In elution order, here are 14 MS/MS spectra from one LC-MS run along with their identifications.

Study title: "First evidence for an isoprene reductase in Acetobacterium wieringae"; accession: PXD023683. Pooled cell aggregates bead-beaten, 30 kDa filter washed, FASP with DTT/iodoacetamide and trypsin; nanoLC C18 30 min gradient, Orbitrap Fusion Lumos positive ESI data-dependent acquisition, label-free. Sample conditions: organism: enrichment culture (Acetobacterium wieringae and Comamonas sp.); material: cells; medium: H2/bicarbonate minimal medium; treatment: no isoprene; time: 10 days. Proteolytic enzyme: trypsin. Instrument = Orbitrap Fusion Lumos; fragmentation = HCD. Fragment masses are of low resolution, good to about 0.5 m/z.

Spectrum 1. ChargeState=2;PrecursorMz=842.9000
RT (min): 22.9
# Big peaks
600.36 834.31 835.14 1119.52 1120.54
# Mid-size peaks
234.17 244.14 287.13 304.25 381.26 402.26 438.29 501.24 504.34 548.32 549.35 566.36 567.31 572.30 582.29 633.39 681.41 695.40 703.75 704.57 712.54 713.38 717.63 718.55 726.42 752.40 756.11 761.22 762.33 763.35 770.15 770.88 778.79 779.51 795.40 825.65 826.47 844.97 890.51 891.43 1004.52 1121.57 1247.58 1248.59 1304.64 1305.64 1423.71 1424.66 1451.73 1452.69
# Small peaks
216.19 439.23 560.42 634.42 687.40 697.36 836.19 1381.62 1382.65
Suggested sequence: FRAEEEKNDQGFSK, probability 99%
Elemental formula: C72H109N21O26
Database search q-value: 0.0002
Fragment annotation: y2 (234.17), y3 (381.26), y4 (438.29), y5 (566.36), y6 (681.41), y7 (795.40), y12 (1381.62), b2 (304.25), b4 (504.34), b5 (633.39), b6 (762.33), b7 (890.51), b8 (1004.52), b9 (1119.52), b9²⁺ (560.42), b10 (1247.58), b11 (1304.64), b12 (1451.73), b12²⁺ (726.42), y2-H2O (216.19), y5-H2O (548.32), y5-NH3 (549.35), b2-NH3 (287.13), a12 (1423.71), precursor-H2O²⁺ (834.31), y4 isotope (439.23), y5 isotope (567.31), b5 isotope (634.42), b6 isotope (763.35), b7 isotope (891.43), b9 isotope (1120.54), b10 isotope (1248.59), y12 isotope (1382.65)

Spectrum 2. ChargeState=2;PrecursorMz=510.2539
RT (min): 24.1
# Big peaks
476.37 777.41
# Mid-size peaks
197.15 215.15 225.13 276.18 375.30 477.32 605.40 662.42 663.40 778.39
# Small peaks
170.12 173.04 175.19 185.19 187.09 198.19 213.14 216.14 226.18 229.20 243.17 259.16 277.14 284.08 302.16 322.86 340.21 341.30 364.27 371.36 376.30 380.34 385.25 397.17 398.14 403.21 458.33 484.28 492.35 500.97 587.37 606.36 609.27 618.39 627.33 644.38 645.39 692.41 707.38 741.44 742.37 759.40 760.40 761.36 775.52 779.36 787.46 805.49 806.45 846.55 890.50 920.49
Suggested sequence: EIDGETVTR, probability 99%
Elemental formula: C41H70N12O18
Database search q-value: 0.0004
Fragment annotation: y1 (175.19), y2 (276.18), y3 (375.30), y4 (476.37), y5 (605.40), y6 (662.42), y7 (777.41), y8 (890.50), b2 (243.17), y2-NH3 (259.16), y4-H2O (458.33), y5-H2O (587.37), y6-H2O (644.38), y7-H2O (759.40), b2-H2O (225.13), b3-H2O (340.21), b4-H2O (397.17), b6-H2O (627.33), a2 (215.15), y3 isotope (376.30), y4 isotope (477.32), y5 isotope (606.36), y6 isotope (663.40), y7 isotope (778.39)

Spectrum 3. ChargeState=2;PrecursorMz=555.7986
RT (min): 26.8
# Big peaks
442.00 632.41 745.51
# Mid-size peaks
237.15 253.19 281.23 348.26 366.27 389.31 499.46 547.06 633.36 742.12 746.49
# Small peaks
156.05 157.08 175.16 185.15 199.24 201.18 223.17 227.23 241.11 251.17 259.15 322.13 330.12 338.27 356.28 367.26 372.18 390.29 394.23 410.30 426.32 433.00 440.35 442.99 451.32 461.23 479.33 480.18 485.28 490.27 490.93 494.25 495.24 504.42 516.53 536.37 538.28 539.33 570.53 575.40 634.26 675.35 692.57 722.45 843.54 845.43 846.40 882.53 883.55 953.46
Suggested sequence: LDHLGADTIR, probability 99%
Elemental formula: C47H79N15O16
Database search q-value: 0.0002
Fragment annotation: y1 (175.16), y3 (389.31), y4 (504.42), y5 (575.40), y6 (632.41), y7 (745.51), y8 (882.53), y8²⁺ (442.00), y9²⁺ (499.46), b3 (366.27), b4 (479.33), b5 (536.37), b7 (722.45), b3-H2O (348.26), b4-H2O (461.23), a2 (201.18), a3 (338.27), a4 (451.32), precursor-H2O²⁺ (547.06), b3 isotope (367.26), y3 isotope (390.29), b4 isotope (480.18), y6 isotope (633.36), y7 isotope (746.49), y8 isotope (883.55)

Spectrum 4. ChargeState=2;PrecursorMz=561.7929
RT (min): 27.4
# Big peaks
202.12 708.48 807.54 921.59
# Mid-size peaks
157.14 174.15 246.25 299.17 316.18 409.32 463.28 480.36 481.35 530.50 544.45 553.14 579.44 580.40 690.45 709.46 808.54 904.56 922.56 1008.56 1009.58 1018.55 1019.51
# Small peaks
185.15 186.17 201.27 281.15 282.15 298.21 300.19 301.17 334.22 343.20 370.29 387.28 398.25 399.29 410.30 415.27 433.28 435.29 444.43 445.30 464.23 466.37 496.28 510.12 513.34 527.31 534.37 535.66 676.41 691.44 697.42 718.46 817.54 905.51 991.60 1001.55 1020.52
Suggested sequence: NSNVEVAYVK, probability 99%
Elemental formula: C49H79N13O17
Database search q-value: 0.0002
Fragment annotation: y2 (246.25), y3 (409.32), y4 (480.36), y5 (579.44), y6 (708.48), y7 (807.54), y8 (921.59), y9 (1008.56), b2 (202.12), b3 (316.18), b4 (415.27), b5 (544.45), y4-NH3 (463.28), y6-H2O (690.45), y8-NH3 (904.56), y9-NH3 (991.60), b2-NH3 (185.15), b3-H2O (298.21), b3-NH3 (299.17), b4-NH3 (398.25), b5-NH3 (527.31), b7-NH3 (697.42), a2 (174.15), a4 (387.28), precursor-H2O²⁺ (553.14), y3 isotope (410.30), y4-NH3 isotope (464.23), y4 isotope (481.35), y5 isotope (580.40), y6 isotope (709.46), y7 isotope (808.54), y8-NH3 isotope (905.51), y8 isotope (922.56), y9 isotope (1009.58)

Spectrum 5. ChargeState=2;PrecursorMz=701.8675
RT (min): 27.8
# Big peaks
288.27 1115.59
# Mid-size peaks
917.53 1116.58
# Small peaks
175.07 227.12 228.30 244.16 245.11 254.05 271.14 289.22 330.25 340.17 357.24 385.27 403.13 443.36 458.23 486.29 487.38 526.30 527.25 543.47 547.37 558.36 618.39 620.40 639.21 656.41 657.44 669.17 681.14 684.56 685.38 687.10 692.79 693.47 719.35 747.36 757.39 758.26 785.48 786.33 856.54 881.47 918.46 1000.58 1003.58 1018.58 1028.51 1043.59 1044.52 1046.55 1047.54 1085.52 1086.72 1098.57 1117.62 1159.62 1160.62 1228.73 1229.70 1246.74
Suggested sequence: SRIEGLEAGSDIR, probability 99%
Elemental formula: C57H99N19O22
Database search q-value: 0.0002
Fragment annotation: y1 (175.07), y2 (288.27), y5 (547.37), y6 (618.39), y7 (747.36), y9 (917.53), y10 (1046.55), y11 (1159.62), b2 (244.16), b4 (486.29), b6 (656.41), b7 (785.48), b8 (856.54), b10 (1000.58), b11 (1115.59), b11²⁺ (558.36), b12 (1228.73), y2-NH3 (271.14), b2-NH3 (227.12), a4 (458.23), b4 isotope (487.38), b7 isotope (786.33), y9 isotope (918.46), y10 isotope (1047.54), b11 isotope (1116.58), y11 isotope (1160.62), b12 isotope (1229.70)

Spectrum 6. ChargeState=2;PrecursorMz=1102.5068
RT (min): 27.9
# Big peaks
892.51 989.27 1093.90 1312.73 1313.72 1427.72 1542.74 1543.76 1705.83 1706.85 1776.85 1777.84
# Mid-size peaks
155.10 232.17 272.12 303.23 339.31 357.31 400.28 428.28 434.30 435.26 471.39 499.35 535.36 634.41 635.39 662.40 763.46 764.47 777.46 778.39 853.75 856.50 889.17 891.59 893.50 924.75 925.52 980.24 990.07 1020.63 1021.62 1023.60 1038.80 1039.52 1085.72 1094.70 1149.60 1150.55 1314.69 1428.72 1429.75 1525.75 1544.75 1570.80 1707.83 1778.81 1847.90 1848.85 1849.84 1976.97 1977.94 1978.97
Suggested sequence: KVEAAYDDYEEKEVTMAGR, probability 99%
Elemental formula: C94H146N24O35S
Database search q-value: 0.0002
Fragment annotation: y2 (232.17), y3 (303.23), y4 (434.30), y5 (535.36), y6 (634.41), y7 (763.46), y8 (891.59), y9 (1020.63), y10 (1149.60), y11 (1312.73), y12 (1427.72), y13 (1542.74), y14 (1705.83), y14²⁺ (853.75), y15 (1776.85), y15²⁺ (889.17), y16 (1847.90), y16²⁺ (924.75), y17 (1976.97), y17²⁺ (989.27), y18²⁺ (1038.80), b3 (357.31), b4 (428.28), b5 (499.35), b6 (662.40), b7 (777.46), b8 (892.51), b13 (1570.80), y13-NH3 (1525.75), y17-H2O²⁺ (980.24), b3-H2O (339.31), a4 (400.28), a5 (471.39), precursor-H2O²⁺ (1093.90), y6 isotope (635.39), y7 isotope (764.47), b7 isotope (778.39), b8 isotope (893.50), y9 isotope (1021.62), y10 isotope (1150.55), y12 isotope (1428.72), y13 isotope (1543.76), y14 isotope (1706.85), y15 isotope (1777.84), y16 isotope (1848.85), y17 isotope (1977.94)

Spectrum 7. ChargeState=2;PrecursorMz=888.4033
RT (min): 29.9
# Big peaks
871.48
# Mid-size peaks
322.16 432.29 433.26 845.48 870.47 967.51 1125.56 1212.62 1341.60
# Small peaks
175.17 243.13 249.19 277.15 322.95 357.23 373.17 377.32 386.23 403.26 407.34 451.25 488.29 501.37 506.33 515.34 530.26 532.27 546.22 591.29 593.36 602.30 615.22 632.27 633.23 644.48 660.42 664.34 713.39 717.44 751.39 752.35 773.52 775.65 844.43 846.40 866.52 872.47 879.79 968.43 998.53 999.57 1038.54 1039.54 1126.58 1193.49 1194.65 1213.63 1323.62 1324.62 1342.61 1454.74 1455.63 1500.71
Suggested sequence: TGYIESSATDSASEMVK, probability 99%
Elemental formula: C73H118N18O31S
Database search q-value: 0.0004
Fragment annotation: y3 (377.32), y4 (506.33), y5 (593.36), y6 (664.34), y7 (751.39), y8 (866.52), y9 (967.51), y10 (1038.54), y11 (1125.56), y12 (1212.62), y13 (1341.60), y14 (1454.74), b3 (322.16), y4-H2O (488.29), y12-H2O (1194.65), y13-H2O (1323.62), b5-H2O (546.22), a4 (407.34), y7 isotope (752.35), y9 isotope (968.43), y10 isotope (1039.54), y11 isotope (1126.58), y12 isotope (1213.63), y13 isotope (1342.61), y14 isotope (1455.63)

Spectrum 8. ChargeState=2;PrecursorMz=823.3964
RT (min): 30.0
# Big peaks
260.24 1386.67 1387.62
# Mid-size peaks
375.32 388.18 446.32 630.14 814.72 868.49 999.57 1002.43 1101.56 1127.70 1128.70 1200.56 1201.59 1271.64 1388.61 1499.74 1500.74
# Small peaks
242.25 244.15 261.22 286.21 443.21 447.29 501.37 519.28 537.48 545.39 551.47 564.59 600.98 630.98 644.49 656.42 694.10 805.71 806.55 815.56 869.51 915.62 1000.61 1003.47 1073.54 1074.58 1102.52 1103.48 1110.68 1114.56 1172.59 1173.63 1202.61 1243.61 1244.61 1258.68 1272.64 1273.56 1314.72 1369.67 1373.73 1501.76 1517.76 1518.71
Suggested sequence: GSQDMPDRDVVADLK, probability 99%
Elemental formula: C67H112N20O26S
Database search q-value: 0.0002
Fragment annotation: y2 (260.24), y3 (375.32), y4 (446.32), y5 (545.39), y6 (644.49), y8 (915.62), y10 (1127.70), y10²⁺ (564.59), y11 (1258.68), y11²⁺ (630.14), y12 (1373.73), b4 (388.18), b5 (519.28), b9 (1002.43), b10 (1101.56), b11 (1200.56), b12 (1271.64), b13 (1386.67), b14 (1499.74), y2-H2O (242.25), y10-NH3 (1110.68), b5-H2O (501.37), b13-NH3 (1369.67), a10 (1073.54), a11 (1172.59), a12 (1243.61), precursor-H2O²⁺ (814.72), y4 isotope (447.29), b9 isotope (1003.47), b10 isotope (1102.52), y10 isotope (1128.70), b11 isotope (1201.59), b12 isotope (1272.64), b13 isotope (1387.62), b14 isotope (1500.74)

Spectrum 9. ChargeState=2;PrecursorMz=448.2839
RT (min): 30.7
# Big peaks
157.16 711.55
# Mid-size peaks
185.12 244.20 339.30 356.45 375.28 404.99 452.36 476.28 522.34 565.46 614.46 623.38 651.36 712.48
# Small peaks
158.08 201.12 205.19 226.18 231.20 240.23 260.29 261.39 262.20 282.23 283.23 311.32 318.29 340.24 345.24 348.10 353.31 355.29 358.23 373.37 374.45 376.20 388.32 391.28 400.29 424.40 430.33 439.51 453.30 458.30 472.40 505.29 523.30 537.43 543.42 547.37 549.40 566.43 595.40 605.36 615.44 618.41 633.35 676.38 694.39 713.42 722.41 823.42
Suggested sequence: SPPAAVLIK, probability 99%
Elemental formula: C42H74N10O11
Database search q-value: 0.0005
Fragment annotation: y2 (260.29), y3 (373.37), y4 (472.40), y5 (543.42), y6 (614.46), y7 (711.55), y7²⁺ (356.45), y8²⁺ (404.99), b2 (185.12), b3 (282.23), b4 (353.31), b5 (424.40), y3-H2O (355.29), b6-H2O (505.29), b7-H2O (618.41), a2 (157.16), y3 isotope (374.45), y6 isotope (615.44), y7 isotope (712.48)

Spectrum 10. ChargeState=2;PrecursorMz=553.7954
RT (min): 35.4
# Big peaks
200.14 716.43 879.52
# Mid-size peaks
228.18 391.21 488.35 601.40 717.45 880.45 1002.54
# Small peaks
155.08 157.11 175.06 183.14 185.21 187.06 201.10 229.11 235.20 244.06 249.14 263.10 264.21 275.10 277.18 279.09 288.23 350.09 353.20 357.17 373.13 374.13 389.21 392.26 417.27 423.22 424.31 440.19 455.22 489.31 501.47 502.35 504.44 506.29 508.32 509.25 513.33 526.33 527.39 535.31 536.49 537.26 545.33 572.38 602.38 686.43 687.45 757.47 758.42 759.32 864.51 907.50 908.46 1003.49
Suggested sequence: NLYDIAELR, probability 99%
Elemental formula: C49H79N13O16
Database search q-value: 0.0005
Fragment annotation: y1 (175.06), y2 (288.23), y3 (417.27), y4 (488.35), y5 (601.40), y6 (716.43), y7 (879.52), b2 (228.18), b3 (391.21), b4 (506.29), y1-H2O (157.11), b3-H2O (373.13), b3-NH3 (374.13), a2 (200.14), y5 isotope (602.38), y6 isotope (717.45), y7 isotope (880.45)

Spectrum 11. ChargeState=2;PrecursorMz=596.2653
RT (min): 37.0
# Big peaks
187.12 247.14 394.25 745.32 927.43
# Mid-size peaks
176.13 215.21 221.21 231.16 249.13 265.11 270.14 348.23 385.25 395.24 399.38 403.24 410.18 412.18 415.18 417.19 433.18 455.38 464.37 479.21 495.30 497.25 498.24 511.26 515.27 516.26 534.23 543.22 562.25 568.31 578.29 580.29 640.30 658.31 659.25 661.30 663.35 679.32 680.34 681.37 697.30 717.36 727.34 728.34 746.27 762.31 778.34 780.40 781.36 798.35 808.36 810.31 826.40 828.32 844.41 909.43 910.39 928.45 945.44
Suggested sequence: FTYMDSVTID, probability 99%
Elemental formula: C53H78N10O19S
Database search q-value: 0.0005
Fragment annotation: y2 (247.14), y3 (348.23), y5 (534.23), y7 (780.40), b2 (249.13), b3 (412.18), b4 (543.22), b5 (658.31), b6 (745.32), b7 (844.41), b8 (945.44), y5-H2O (516.26), y7-H2O (762.31), b2-H2O (231.16), b3-H2O (394.25), b5-H2O (640.30), b7-H2O (826.40), b8-H2O (927.43), a2 (221.21), a4 (515.27), b3-H2O isotope (395.24), b5 isotope (659.25), b6 isotope (746.27), b8-H2O isotope (928.45)

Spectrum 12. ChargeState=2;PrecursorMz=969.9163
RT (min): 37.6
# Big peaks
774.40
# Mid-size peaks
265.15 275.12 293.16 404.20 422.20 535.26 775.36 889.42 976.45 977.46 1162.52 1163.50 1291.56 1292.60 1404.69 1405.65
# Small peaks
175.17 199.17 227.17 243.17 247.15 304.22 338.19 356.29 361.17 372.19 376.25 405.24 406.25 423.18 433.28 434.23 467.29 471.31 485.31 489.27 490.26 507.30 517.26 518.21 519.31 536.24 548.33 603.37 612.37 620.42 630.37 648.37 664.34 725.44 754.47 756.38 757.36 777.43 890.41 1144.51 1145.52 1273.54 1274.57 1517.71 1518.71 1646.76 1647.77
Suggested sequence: EYELLEWSDPEDEER, probability 99%
Elemental formula: C84H119N19O34
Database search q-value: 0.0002
Fragment annotation: y1 (175.17), y2 (304.22), y3 (433.28), y4 (548.33), y6 (774.40), y7 (889.42), y8 (976.45), y9 (1162.52), y10 (1291.56), y11 (1404.69), y12 (1517.71), y13 (1646.76), b2 (293.16), b3 (422.20), b4 (535.26), b5 (648.37), b6 (777.43), y6-H2O (756.38), y6-NH3 (757.36), y9-H2O (1144.51), y9-NH3 (1145.52), y10-H2O (1273.54), b2-H2O (275.12), b3-H2O (404.20), b4-H2O (517.26), b5-H2O (630.37), a2 (265.15), a4 (507.30), a5 (620.42), b3-H2O isotope (405.24), b3 isotope (423.18), y3 isotope (434.23), b4-H2O isotope (518.21), b4 isotope (536.24), y6 isotope (775.36), y7 isotope (890.41), y8 isotope (977.46), y9 isotope (1163.50), y10 isotope (1292.60), y11 isotope (1405.65), y12 isotope (1518.71), y13 isotope (1647.77)

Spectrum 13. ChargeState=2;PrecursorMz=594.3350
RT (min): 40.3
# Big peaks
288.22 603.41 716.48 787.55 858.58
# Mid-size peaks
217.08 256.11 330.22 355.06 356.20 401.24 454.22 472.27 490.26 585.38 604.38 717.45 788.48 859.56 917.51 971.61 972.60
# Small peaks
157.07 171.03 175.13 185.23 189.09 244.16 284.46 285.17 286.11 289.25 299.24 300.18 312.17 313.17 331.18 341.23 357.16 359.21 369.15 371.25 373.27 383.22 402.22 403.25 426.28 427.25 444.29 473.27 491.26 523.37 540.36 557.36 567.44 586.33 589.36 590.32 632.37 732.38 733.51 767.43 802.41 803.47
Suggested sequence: TDLAAIISDIR, probability 99%
Elemental formula: C51H90N14O18
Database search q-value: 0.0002
Fragment annotation: y1 (175.13), y2 (288.22), y3 (403.25), y4 (490.26), y5 (603.41), y6 (716.48), y7 (787.55), y8 (858.58), y9 (971.61), b2 (217.08), b3 (330.22), b4 (401.24), b5 (472.27), y1-H2O (157.07), b3-H2O (312.17), b4-H2O (383.22), b5-H2O (454.22), b6-H2O (567.44), b8-H2O (767.43), a2 (189.09), a4 (373.27), a5 (444.29), a6 (557.36), b4 isotope (402.22), y4 isotope (491.26), y5 isotope (604.38), y6 isotope (717.45), y7 isotope (788.48), y8 isotope (859.56), y9 isotope (972.60)

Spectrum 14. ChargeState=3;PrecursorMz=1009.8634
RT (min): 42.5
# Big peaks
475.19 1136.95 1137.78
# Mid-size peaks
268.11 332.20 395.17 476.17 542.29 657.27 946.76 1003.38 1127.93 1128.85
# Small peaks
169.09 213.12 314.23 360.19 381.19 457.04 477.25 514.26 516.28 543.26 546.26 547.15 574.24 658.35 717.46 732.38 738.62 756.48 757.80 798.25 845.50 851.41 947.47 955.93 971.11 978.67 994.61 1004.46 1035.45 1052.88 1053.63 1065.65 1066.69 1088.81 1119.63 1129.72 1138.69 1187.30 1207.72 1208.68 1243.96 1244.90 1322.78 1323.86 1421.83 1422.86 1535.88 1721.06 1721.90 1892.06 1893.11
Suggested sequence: [Gln->pyro-Glu]-QAPDFDVPAVLGNGEIVDSFKLSEAIKGK, probability 99%
Elemental formula: C137H215N33O44
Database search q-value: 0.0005
Fragment annotation: y3 (332.20), y5 (516.28), y7 (732.38), y8 (845.50), y11 (1207.72), y12 (1322.78), y13 (1421.83), y16 (1721.06), y18 (1892.06), y18²⁺ (946.76), y19²⁺ (1003.38), y20²⁺ (1052.88), y22²⁺ (1136.95), y24²⁺ (1243.96), b4 (395.17), b5 (542.29), b6 (657.27), b7 (756.48), y3-H2O (314.23), y22-H2O²⁺ (1127.93), b11-NH3 (1119.63), a5 (514.26), b5 isotope (543.26), b6 isotope (658.35), y11 isotope (1208.68), y12 isotope (1323.86), y13 isotope (1422.86), y16 isotope (1721.90), y18 isotope (1893.11)